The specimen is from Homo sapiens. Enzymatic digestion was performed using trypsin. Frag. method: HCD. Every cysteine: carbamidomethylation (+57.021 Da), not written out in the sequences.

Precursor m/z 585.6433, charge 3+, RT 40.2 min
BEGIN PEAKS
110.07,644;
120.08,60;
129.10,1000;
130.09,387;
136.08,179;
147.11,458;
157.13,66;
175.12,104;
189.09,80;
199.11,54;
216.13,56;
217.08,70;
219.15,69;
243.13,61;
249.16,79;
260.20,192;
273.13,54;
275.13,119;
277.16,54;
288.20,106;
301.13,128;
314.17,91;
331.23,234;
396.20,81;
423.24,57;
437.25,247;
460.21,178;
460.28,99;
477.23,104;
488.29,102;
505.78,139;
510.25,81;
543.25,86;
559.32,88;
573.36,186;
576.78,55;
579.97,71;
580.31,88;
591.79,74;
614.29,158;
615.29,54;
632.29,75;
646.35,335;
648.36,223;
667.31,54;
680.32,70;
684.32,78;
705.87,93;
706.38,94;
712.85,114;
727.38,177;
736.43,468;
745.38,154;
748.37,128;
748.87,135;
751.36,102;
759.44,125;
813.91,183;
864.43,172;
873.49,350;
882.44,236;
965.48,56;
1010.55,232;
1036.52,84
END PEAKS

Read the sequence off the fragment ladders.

At charge 3+, a precursor m/z of 585.6433 gives a neutral mass of 1753.908 Da.

y ladder, read from the C-terminal end, beginning with water plus a proton (19.018):
y1 147.11: +128.09 = K
y2 260.20: +113.09 = L/I
y3 331.23: +71.03 = A
y4 460.28: +129.05 = E
y5 573.36: +113.08 = L/I
y6 736.43: +163.07 = Y
y7 873.49: +137.06 = H
y8 1010.55: +137.06 = H
From: last y ion; to: whole peptide (MH+); difference: 744.37 = an unresolved gap

b series, read from the N-terminus, beginning at a proton (1.007):
b2 216.13: +215.12 = possibly K + S (order not shown)
b4 460.21: +244.08 = possibly D + E, or M(+15.99) + P (order not shown)
b6 632.29: +172.08 = possibly A + T (order not shown)
b7 745.38: +113.09 = L/I
b8 882.44: +137.06 = H

Combined: <gap 215.12><gap 244.08><gap 172.08>LHHYLEALK. These steps give only the mass of each gap. Each L may be isoleucine.

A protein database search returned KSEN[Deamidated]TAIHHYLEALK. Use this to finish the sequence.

KS weighs 215.127, for the gap of 215.12.
EN[Deamidated] weighs 244.070, for the gap of 244.08.
TA weighs 172.085, for the gap of 172.08.
The whole peptide comes to 1753.900 Da, against 1753.908 measured.

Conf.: 99%
Fragment assignments: 110.07 [imm. H] | 129.10 [y1-H2O] | 130.09 [y1-NH3] | 136.08 [imm. Y] | 147.11 [y1] | 189.09 [int. SE-CO] | 199.11 [b2-NH3] | 216.13 [b2] | 217.08 [int. SE] | 243.13 [int. LE] | 249.16 [int. YL-CO] | 260.20 [y2] | 273.13 [int. HY-CO] | 275.13 [int. HH] | 277.16 [int. YL] | 301.13 [int. HY] | 314.17 [int. LEA] | 331.23 [y3] | 423.24 [int. TAIH] | 437.25 [y7^2] | 460.21 [b4] | 460.28 [y4] | 477.23 [int. YLEA] | 505.78 [y8^2] | 510.25 [b9^2] | 573.36 [y5] | 579.97 [precursor-NH3^3] | 580.31 [precursor-NH3^3 iso1] | 591.79 [b10^2] | 632.29 [b6] | 648.36 [y11^2] | 705.87 [y12^2] | 706.38 [y12^2 iso1] | 712.85 [b12^2] | 736.43 [y6] | 745.38 [b7] | 748.37 [b13^2] | 748.87 [b13^2 iso1] | 813.91 [y14^2] | 864.43 [b8-H2O] | 873.49 [y7] | 882.44 [b8] | 1010.55 [y8]